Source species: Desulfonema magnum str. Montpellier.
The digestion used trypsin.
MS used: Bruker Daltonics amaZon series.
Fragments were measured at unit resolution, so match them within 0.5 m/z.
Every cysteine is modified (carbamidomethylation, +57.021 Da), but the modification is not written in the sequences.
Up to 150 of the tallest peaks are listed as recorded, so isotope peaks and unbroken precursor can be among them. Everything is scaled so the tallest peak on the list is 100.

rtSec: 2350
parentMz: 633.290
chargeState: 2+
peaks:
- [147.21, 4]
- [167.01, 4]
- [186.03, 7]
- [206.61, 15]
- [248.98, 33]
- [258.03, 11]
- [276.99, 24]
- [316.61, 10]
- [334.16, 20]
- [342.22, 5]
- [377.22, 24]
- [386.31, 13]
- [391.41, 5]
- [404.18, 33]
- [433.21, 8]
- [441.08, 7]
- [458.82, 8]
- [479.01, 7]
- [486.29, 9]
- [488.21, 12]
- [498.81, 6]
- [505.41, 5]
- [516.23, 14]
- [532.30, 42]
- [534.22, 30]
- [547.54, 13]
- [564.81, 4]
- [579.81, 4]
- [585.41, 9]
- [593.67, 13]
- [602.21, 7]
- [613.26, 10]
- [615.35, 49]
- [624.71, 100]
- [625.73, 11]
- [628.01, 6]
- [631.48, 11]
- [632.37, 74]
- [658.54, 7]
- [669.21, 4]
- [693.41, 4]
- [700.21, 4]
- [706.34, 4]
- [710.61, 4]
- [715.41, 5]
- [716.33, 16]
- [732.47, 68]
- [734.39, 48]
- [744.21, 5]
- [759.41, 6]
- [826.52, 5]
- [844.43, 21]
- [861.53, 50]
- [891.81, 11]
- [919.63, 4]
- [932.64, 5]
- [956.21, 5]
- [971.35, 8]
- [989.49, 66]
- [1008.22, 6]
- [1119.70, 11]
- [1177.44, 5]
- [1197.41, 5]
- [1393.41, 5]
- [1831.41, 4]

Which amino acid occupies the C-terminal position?
Lysine, i.e. K.

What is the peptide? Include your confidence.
{"FEGAETVQEQK": "99%"}

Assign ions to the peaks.
147.21	y1
248.98	a2
276.99	b2
316.61	y5²⁺
334.16	b3
377.22	a4
386.31	y3-H2O
404.18	y3
486.29	y9-H2O²⁺
516.23	b5-H2O
532.30	y4
534.22	b5
613.26	y5-H2O
624.71	prec-H2O²⁺
706.34	a7
715.41	y6-NH3
716.33	b7-H2O
732.47	y6
734.39	b7
844.43	b8-H2O or y7-NH3
861.53	y7
932.64	y8
989.49	y9
1119.70	b10

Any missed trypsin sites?
No site was missed.

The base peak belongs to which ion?
It is prec-H2O²⁺ at m/z 624.71: the whole peptide after loss of water.

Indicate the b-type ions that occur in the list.
b2, b3, b5, b7 and b10.